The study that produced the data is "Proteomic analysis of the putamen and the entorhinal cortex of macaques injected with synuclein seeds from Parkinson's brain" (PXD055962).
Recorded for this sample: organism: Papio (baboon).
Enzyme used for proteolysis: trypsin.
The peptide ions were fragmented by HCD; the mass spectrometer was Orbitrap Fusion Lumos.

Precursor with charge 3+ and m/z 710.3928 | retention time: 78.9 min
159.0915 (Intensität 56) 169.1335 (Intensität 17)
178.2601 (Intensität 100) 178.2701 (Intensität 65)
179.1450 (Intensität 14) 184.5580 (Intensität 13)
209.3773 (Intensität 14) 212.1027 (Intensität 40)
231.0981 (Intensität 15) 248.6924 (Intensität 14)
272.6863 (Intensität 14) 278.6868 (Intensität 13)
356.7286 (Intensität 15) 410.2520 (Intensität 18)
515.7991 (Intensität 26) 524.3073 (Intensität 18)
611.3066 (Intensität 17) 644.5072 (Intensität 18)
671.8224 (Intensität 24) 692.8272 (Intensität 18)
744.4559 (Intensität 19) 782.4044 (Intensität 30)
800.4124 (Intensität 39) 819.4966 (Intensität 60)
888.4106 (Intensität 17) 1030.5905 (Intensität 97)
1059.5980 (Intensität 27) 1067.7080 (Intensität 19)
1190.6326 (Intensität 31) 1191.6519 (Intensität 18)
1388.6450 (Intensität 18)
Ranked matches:
1. TPVVSSQTWLPNPVVYITK - 60%
Fragment ions:
159.0915 (Intensität 56)[immonium W] 169.1335 (Intensität 17)[unknown]
178.2601 (Intensität 100)[unknown] 178.2701 (Intensität 65)[unknown]
179.1450 (Intensität 14)[unknown] 184.5580 (Intensität 13)[unknown]
209.3773 (Intensität 14)[unknown] 212.1027 (Intensität 40)[unknown]
231.0981 (Intensität 15)[unknown] 248.6924 (Intensität 14)[unknown]
272.6863 (Intensität 14)[unknown] 278.6868 (Intensität 13)[unknown]
356.7286 (Intensität 15)[unknown] 410.2520 (Intensität 18)[y7(2+)]
515.7991 (Intensität 26)[y9(2+)] 524.3073 (Intensität 18)[y4]
611.3066 (Intensität 17)[unknown] 644.5072 (Intensität 18)[unknown]
671.8224 (Intensität 24)[unknown] 692.8272 (Intensität 18)[unknown]
744.4559 (Intensität 19)[unknown] 782.4044 (Intensität 30)[b8-H2O]
800.4124 (Intensität 39)[b8] 819.4966 (Intensität 60)[y7]
888.4106 (Intensität 17)[unknown] 1030.5905 (Intensität 97)[y9]
1059.5980 (Intensität 27)[unknown] 1067.7080 (Intensität 19)[unknown]
1190.6326 (Intensität 31)[unknown] 1191.6519 (Intensität 18)[unknown]
1388.6450 (Intensität 18)[unknown]